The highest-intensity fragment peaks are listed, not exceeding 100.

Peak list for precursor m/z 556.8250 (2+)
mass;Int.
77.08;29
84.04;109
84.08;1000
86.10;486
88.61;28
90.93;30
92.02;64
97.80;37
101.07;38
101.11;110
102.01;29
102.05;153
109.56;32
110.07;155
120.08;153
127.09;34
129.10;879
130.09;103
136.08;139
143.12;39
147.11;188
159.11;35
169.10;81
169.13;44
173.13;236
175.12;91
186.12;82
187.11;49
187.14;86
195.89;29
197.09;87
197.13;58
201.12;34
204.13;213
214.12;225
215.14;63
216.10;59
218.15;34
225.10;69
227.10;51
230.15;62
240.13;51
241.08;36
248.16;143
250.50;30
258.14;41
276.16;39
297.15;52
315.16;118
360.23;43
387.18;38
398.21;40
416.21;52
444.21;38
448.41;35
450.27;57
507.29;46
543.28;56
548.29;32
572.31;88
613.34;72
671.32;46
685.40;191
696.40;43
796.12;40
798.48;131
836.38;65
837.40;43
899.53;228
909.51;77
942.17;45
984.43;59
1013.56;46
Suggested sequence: VNTLIRPDGK
Confidence: almost certain, 99%
Lower-ranked matches: none close
PTMs: none | Elemental formula: C48H85N15O15 | Monoisotopic mass: 1111.6350 Da | Bond coverage: 8 of 9 | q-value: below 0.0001 | From protein: Histone H1-III isoform X1 (LOC103509921, A0A1S4ECN3) | Organism: Diaphorina citri | Measured neutral mass: 1111.635 Da | Stretches of unproven order: P7-D8
Fragment ions:
imm. K-NH3 84.08
y1-H2O 129.10
imm. L/I 86.10
y8 899.53
b2 214.12
y2 204.13
y6 685.40
y1 147.11
y7 798.48
b3 315.16
imm. K 101.11
y1-NH3 130.09
y5 572.31
b2-NH3 197.09
a2 186.12
b8 909.51
y8(2+) 450.27
y4 416.21
b3-H2O 297.15
y2-NH3 187.11
y9(2+) 507.29
y4-H2O 398.21

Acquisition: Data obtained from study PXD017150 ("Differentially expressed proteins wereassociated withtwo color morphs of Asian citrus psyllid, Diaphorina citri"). Source organism: Diaphorina citri. For digestion, trypsin was used. The mass spectrometer used for acquisition was Q Exactive.